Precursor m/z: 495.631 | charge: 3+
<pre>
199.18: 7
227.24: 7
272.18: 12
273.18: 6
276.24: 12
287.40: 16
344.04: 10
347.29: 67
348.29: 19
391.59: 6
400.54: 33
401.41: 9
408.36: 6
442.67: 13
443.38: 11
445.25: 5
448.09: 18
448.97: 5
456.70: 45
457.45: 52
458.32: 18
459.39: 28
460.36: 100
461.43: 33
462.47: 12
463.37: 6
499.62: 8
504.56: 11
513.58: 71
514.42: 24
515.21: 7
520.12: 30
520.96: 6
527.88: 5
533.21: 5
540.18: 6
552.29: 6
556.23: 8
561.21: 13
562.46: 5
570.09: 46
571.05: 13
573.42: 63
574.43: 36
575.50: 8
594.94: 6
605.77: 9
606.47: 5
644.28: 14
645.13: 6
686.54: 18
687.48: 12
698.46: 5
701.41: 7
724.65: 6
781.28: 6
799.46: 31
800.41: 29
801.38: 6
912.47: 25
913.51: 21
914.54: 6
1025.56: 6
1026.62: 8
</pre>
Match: TPTRTEIIILATR [secure]
Modifications: none
Elemental formula: C65H117N19O20
Calculated monoisotopic mass: 1483.8722 Da
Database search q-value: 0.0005
Species: Homo sapiens
Neutral mass: 1483.871 Da
Order taken from the database: T1-P2, T3-I7, T12-R13
Matched peaks:
<pre>
199.18: 7 b2+
227.24: 7 unassigned
272.18: 12 a3+
273.18: 6 unassigned
276.24: 12 y2+
287.40: 16 y5++
344.04: 10 y6++ or b6++
347.29: 67 y3+
348.29: 19 unassigned
391.59: 6 unassigned
400.54: 33 y7++ or b7++
401.41: 9 unassigned
408.36: 6 unassigned
442.67: 13 unassigned
443.38: 11 y4-NH3+
445.25: 5 unassigned
448.09: 18 unassigned
448.97: 5 unassigned
456.70: 45 b8++
457.45: 52 unassigned
458.32: 18 unassigned
459.39: 28 unassigned
460.36: 100 y4+
461.43: 33 y4+ isotope
462.47: 12 unassigned
463.37: 6 unassigned
499.62: 8 unassigned
504.56: 11 b9-H2O++
513.58: 71 b9++
514.42: 24 unassigned
515.21: 7 unassigned
520.12: 30 unassigned
520.96: 6 unassigned
527.88: 5 unassigned
533.21: 5 unassigned
540.18: 6 unassigned
552.29: 6 unassigned
556.23: 8 unassigned
561.21: 13 unassigned
562.46: 5 unassigned
570.09: 46 b10++
571.05: 13 unassigned
573.42: 63 y5+
574.43: 36 unassigned
575.50: 8 unassigned
594.94: 6 unassigned
605.77: 9 b11++
606.47: 5 unassigned
644.28: 14 y11++
645.13: 6 unassigned
686.54: 18 y6+
687.48: 12 unassigned
698.46: 5 unassigned
701.41: 7 unassigned
724.65: 6 unassigned
781.28: 6 unassigned
799.46: 31 b7+
800.41: 29 unassigned
801.38: 6 unassigned
912.47: 25 b8+
913.51: 21 unassigned
914.54: 6 unassigned
1025.56: 6 b9+
1026.62: 8 unassigned
</pre>

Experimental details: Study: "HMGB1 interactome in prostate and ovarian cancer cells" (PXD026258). The analysed material came from Homo sapiens. Sample conditions: material: cancer cells. Digestion protease: trypsin. The instrument was LTQ Orbitrap Velos, and the fragmentation method was CID. Fragment tolerance: 0.5 m/z.